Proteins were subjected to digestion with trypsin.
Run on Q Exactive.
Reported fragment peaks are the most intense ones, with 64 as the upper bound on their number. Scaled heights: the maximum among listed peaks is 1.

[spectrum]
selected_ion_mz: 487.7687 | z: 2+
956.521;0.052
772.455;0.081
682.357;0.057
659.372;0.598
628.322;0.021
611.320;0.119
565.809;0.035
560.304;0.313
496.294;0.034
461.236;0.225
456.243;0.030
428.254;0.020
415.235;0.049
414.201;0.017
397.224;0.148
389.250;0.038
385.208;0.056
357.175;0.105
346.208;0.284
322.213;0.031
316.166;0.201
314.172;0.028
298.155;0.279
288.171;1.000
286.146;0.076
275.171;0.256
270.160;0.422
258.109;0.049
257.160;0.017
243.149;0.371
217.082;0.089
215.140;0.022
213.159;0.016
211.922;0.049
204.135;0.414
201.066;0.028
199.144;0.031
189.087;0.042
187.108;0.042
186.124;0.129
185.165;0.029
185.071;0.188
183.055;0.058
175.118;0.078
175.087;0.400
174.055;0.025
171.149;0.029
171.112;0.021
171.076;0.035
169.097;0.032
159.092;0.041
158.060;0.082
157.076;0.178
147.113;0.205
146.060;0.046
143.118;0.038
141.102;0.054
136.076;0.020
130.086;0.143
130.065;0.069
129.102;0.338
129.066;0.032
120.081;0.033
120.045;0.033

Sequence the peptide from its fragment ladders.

The neutral mass is 973.523 Da for the 2+ precursor at m/z 487.7687.

y-ion series, C-terminus onward, starting at 19.018 (water plus a proton):
y1 147.113: +128.095 = K
y2 204.135: +57.022 = G
y3 275.171: +71.036 = A
y4 346.208: +71.037 = A
y5 461.236: +115.028 = D
y6 560.304: +99.068 = V
y7 659.372: +99.068 = V
y8 772.455: +113.083 = L/I
From the final y ion to the whole peptide (MH+): 202.08 = possibly A + M, or C + V, or D + S (order not shown)

b-ion ladder, read starting at the N-terminus, from a single proton (1.007):
b(n) 316.166: +315.159 = unidentified residues
b(n) 415.235: +99.069 = V

The steps fix {202.08}LVVDAAGK, where a mass stands for residues that they leave open. Any L could be I.

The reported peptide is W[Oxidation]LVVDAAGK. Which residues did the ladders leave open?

202.08 = W[Oxidation] (calculated 202.074)
The peptide's calculated mass is 973.523 Da.

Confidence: 90%
Identified fragments: {"129.066": "int AG", "129.102": "y1-H2O", "130.086": "y1-NH3", "147.113": "y1", "159.092": "imm. W", "171.149": "int VV-CO", "175.087": "a1", "185.165": "int LV-CO", "186.124": "y2-H2O", "187.108": "y2-NH3", "199.144": "int VV", "204.135": "y2", "213.159": "int LV", "257.160": "y3-H2O", "258.109": "int DAA", "275.171": "y3", "288.171": "a2", "298.155": "b2-H2O", "314.172": "int VVD", "316.166": "b2", "346.208": "y4", "357.175": "int VDAA", "385.208": "int VVDA", "397.224": "b3-H2O", "415.235": "b3", "461.236": "y5", "496.294": "b4-H2O", "560.304": "y6", "611.320": "b5-H2O", "659.372": "y7", "682.357": "b6-H2O", "772.455": "y8"}